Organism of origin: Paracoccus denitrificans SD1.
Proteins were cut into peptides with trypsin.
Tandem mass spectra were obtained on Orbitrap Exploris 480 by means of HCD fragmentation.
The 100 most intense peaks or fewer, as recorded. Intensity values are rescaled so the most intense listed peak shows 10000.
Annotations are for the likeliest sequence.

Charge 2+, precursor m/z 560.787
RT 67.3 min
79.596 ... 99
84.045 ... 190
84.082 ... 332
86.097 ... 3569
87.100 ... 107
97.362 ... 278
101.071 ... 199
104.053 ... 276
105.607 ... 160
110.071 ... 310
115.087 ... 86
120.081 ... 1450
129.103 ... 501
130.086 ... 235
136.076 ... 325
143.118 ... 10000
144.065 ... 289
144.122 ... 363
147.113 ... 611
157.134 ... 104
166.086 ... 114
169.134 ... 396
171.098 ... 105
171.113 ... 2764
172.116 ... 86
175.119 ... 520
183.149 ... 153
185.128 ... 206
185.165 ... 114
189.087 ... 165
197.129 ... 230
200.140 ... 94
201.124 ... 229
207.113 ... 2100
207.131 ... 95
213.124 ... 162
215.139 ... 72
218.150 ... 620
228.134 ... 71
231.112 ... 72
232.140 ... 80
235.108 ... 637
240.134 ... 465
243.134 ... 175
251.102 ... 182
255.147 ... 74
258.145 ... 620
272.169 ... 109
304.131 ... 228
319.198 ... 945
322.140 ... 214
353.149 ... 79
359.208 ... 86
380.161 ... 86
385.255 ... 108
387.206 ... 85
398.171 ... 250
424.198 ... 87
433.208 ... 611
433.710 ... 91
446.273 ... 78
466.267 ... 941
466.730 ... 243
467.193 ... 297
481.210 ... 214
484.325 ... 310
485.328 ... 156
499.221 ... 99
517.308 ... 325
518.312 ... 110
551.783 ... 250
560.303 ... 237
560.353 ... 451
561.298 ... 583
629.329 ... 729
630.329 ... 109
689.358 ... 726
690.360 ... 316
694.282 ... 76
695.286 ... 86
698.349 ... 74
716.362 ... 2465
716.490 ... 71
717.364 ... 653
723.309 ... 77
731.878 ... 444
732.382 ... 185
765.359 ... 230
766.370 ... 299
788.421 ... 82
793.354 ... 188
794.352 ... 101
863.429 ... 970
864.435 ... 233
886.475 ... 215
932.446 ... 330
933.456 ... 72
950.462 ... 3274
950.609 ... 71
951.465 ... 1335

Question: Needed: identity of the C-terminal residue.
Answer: Lysine [K].

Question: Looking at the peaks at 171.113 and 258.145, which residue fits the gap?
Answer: The residue mass of serine (S) is 87.032, which matches the gap of 87.032.

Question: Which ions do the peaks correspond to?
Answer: [(147.113, "y1"), (218.150, "y2"), (319.198, "y3"), (466.267, "y4"), (629.329, "y5"), (716.362, "y6"), (863.429, "y7"), (950.462, "y8"), (171.113, "b2"), (258.145, "b3"), (129.103, "y1-18"), (130.086, "y1-17"), (200.140, "y2-18"), (201.124, "y2-17"), (698.349, "y6-18"), (932.446, "y8-18"), (466.730, "y8-18^2"), (240.134, "b3-18"), (387.206, "b4-18"), (143.118, "a2"), (551.783, "precursor-18^2"), (207.113, "internal SF-28"), (235.108, "internal SF"), (251.102, "internal SY"), (304.131, "internal SFS-18"), (322.140, "internal SFS"), (380.161, "internal FSY-18"), (398.171, "internal FSY"), (499.221, "internal SYFT"), (84.082, "immonium K-17"), (86.097, "immonium L/I"), (120.081, "immonium F"), (136.076, "immonium Y"), (87.100, "immonium L/I 13C"), (144.122, "a2 13C"), (172.116, "b2 13C"), (630.329, "y5 13C"), (717.364, "y6 13C"), (864.435, "y7 13C"), (933.456, "y8-18 13C"), (951.465, "y8 13C")]

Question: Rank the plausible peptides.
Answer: {"GISFSYFTAK": "99%"}

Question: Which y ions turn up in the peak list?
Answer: y1, y2, y3, y4, y5, y6, y7 and y8.

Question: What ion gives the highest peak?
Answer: Ion: a2. m/z: 143.118. Corresponds to the first 2 residues (GI), charge 1+, minus CO.

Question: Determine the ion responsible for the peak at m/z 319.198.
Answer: The signal at m/z 319.198 corresponds to y3, namely the last 3 residues (TAK), charge 1+.

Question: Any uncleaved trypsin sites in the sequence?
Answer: No, none.